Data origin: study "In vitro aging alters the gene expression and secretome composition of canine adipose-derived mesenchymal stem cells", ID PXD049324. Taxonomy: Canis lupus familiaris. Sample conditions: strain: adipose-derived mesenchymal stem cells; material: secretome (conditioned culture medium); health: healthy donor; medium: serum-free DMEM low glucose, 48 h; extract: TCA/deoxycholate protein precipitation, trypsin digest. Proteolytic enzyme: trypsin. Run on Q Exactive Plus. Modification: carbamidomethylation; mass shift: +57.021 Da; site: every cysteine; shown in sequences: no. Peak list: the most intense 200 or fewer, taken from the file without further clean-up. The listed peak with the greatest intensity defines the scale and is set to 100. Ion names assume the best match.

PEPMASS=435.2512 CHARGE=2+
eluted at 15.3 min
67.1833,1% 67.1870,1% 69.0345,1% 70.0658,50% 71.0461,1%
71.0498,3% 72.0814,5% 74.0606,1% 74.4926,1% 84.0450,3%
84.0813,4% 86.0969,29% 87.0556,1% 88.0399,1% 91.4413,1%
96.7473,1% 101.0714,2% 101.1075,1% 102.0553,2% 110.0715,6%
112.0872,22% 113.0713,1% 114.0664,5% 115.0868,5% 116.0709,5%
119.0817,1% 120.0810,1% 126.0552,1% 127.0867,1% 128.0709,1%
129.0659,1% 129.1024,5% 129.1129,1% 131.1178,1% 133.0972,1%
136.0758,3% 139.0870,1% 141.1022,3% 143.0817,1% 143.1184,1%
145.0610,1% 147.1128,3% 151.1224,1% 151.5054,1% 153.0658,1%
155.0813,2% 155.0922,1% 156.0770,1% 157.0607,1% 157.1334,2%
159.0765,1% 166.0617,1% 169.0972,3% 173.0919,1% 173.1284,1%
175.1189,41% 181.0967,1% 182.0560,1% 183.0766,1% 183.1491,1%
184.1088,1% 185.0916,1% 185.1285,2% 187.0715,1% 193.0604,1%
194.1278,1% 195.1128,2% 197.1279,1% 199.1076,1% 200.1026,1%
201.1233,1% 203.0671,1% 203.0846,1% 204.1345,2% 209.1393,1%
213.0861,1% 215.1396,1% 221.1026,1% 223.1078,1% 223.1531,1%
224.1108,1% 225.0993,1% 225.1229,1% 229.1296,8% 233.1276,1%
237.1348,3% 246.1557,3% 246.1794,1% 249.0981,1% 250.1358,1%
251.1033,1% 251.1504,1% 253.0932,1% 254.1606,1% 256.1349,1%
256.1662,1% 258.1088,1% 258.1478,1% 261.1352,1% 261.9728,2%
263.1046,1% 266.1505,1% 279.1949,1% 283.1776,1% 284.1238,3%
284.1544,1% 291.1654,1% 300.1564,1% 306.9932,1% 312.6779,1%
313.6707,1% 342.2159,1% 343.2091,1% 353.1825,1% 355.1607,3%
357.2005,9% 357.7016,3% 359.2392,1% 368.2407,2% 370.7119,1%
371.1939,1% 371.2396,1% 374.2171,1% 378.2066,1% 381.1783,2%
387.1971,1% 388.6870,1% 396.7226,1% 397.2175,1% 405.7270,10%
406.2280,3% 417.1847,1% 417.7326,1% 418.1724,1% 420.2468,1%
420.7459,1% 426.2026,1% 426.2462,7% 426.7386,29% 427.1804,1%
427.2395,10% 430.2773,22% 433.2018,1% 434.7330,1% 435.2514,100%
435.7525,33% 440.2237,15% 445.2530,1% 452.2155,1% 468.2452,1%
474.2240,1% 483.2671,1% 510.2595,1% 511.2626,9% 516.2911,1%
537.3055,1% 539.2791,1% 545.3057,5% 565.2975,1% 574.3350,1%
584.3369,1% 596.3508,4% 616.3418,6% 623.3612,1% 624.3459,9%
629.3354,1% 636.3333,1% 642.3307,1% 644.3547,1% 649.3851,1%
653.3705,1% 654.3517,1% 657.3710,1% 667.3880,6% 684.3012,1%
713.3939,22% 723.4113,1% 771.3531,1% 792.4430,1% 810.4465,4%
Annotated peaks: 70.0658 (immonium P), 86.0969 (immonium L/I), 88.0399 (immonium D), 112.0872 (immonium R-NH3), 129.1129 (a1), 141.1022 (PA-CO internal), 157.1334 (AL-CO internal), 159.0765 (AD-CO internal), 169.0972 (PA internal), 175.1189 (y1), 185.1285 (AL internal), 187.0715 (AD internal), 229.1296 (y2-NH3), 237.1348 (b2-NH3), 246.1557 (y2), 254.1606 (b2), 256.1349 (b5 2+), 256.1662 (ALA internal), 258.1088 (ADA internal), 284.1238 (PAD internal), 300.1564 (DAL internal), 312.6779 (b6 2+), 342.2159 (y3-NH3), 355.1607 (PADA internal), 357.2005 (y7 2+), 357.7016 (y7 2+ isotope), 359.2392 (y3), 371.1939 (ADAL internal), 426.2462 (parent-H2O 2+), 426.7386 (parent-NH3 2+), 427.2395 (parent-NH3 2+ isotope), 430.2773 (y4), 435.2514 (parent 2+), 435.7525 (parent 2+ isotope), 440.2237 (b4), 468.2452 (PADAL internal), 483.2671 (a5), 511.2626 (b5), 539.2791 (PADALA internal), 545.3057 (y5), 596.3508 (a6), 616.3418 (y6), 624.3459 (b6), 713.3939 (y7)
Proposed sequence: RPADALAR
How sure: 0.99
Mods: none | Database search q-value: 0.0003 | Neutral mass: 868.488 Da